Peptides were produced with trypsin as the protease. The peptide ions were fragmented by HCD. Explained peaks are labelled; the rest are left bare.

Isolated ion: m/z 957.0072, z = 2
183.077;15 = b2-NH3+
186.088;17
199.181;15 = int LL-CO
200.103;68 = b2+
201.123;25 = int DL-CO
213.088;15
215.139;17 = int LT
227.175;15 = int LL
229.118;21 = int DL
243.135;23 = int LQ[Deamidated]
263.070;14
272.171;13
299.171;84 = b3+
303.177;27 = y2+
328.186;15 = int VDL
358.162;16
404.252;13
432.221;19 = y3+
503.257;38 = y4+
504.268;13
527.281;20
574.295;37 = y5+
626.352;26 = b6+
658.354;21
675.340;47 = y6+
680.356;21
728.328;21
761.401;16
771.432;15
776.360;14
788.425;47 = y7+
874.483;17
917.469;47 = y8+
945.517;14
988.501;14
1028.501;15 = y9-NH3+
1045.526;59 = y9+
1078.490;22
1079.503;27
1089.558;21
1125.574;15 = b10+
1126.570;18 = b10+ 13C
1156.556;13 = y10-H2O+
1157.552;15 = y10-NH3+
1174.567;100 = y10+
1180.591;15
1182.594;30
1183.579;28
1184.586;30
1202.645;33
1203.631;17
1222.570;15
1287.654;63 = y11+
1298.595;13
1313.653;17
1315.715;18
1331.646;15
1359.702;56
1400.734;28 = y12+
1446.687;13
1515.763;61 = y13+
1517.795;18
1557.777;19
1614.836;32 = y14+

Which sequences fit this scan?
AQVVDLLQ[Deamidated]QELTAAEQR (very high, 99%)

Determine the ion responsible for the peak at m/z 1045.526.
m/z 1045.526 is y9+: the last 9 residues (QELTAAEQR), charge 1+.

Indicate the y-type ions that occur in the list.
y2, y3, y4, y5, y6, y7, y8, y9, y10, y11, y12, y13 and y14.

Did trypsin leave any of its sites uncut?
There are none.